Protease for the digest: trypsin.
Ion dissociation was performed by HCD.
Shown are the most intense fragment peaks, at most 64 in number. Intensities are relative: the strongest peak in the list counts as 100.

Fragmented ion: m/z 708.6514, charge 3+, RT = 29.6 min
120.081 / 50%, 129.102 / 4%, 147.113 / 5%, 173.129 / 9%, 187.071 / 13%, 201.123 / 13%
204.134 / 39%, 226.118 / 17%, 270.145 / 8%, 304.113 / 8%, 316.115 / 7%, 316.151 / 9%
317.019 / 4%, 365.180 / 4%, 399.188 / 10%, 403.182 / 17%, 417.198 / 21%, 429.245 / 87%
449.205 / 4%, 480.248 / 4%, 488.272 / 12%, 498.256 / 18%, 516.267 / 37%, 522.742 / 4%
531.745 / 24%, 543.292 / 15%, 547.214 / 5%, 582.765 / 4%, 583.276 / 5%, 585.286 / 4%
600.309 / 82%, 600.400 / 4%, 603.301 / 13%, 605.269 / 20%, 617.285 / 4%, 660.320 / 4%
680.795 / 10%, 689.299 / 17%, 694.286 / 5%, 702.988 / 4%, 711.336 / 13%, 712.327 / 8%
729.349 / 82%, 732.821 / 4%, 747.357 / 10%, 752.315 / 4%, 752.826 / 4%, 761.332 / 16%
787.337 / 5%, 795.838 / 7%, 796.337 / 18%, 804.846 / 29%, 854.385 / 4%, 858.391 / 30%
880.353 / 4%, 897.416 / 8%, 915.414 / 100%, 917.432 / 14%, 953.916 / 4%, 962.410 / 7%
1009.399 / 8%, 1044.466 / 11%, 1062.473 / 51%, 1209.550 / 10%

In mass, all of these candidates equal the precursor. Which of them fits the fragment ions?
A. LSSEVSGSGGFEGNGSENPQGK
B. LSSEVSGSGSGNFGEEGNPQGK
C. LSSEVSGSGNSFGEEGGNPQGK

B.

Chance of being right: 0.99
Peak identities: [(120.081, "immonium F"), (129.102, "y1-H2O"), (147.113, "y1"), (173.129, "a2"), (187.071, "int. GE"), (201.123, "b2"), (204.134, "y2"), (226.118, "int. PQ"), (270.145, "b3-H2O"), (304.113, "int. SSE"), (316.115, "int. GEE"), (316.151, "int. SEV"), (365.180, "y7^2"), (399.188, "b4-H2O"), (403.182, "int. SSEV"), (417.198, "b4"), (429.245, "y4"), (449.205, "y9-H2O^2"), (488.272, "a5"), (498.256, "b5-H2O"), (516.267, "b5"), (522.742, "y10-H2O^2"), (531.745, "y10^2"), (543.292, "y5"), (583.276, "y6-NH3"), (585.286, "b6-H2O"), (600.309, "y6"), (603.301, "b6"), (617.285, "y12^2"), (660.320, "b7"), (680.795, "y14-NH3^2"), (689.299, "y14^2"), (702.988, "precursor-NH3^3"), (711.336, "y7-H2O"), (712.327, "y7-NH3"), (729.349, "y7"), (732.821, "y15^2"), (747.357, "b8"), (752.826, "y16-NH3^2"), (761.332, "y16^2"), (795.838, "y17-H2O^2"), (796.337, "y17-NH3^2"), (804.846, "y17^2"), (854.385, "y18^2"), (858.391, "y8"), (897.416, "y9-H2O"), (915.414, "y9"), (953.916, "y20-NH3^2"), (962.410, "y20^2"), (1044.466, "b12-H2O"), (1062.473, "b12"), (1209.550, "b13")]